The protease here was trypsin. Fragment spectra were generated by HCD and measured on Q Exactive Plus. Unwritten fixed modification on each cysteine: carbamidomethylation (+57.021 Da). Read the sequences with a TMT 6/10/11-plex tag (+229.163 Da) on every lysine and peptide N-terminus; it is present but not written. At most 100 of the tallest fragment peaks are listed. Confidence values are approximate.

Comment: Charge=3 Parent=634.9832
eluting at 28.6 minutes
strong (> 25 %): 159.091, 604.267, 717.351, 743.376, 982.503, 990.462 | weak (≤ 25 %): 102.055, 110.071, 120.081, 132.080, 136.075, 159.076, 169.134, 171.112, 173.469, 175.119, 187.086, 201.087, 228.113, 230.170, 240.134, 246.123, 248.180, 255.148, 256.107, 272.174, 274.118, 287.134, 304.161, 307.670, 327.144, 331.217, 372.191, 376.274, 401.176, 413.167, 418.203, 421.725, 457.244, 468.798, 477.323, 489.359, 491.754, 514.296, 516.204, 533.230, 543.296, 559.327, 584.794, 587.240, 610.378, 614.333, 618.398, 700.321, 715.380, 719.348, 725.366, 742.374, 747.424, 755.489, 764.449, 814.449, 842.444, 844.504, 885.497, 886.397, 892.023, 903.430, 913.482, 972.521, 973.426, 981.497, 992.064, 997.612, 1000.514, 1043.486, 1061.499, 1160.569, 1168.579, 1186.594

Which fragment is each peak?
175.119 (y1) | 304.161 (y2) | 418.203 (y3) | 533.230 (y4) | 604.267 (y5) | 717.351 (y6) | 903.430 (y7) | 990.462 (y8) | 1061.499 (y9) | 1160.569 (y10) | 331.217 (b1) | 543.296 (b3) | 614.333 (b4) | 743.376 (b5) | 842.444 (b6) | 913.482 (b7) | 1000.514 (b8) | 1186.594 (b9) | 287.134 (y2-NH3) | 401.176 (y3-NH3) | 516.204 (y4-NH3) | 587.240 (y5-NH3) | 700.321 (y6-NH3) | 886.397 (y7-NH3) | 1043.486 (y9-H2O) | 725.366 (b5-H2O) | 982.503 (b8-H2O) | 1168.579 (b9-H2O) | 715.380 (a5) | 814.449 (a6) | 972.521 (a8) | 159.076 (internal AS) | 171.112 (internal VA) | 201.087 (internal AE) | 246.123 (internal SW-CO) | 256.107 (internal SW-H2O) | 274.118 (internal SW) | 413.167 (internal PDAE) | 102.055 (Imm-E) | 159.091 (Imm-W) | 230.170 (intact tag)

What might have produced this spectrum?
* TPDAEVASWIADNER - almost certain

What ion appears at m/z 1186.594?
The ion b9 accounts for m/z 1186.594: the first 9 residues (TPDAEVASW), charge 1+.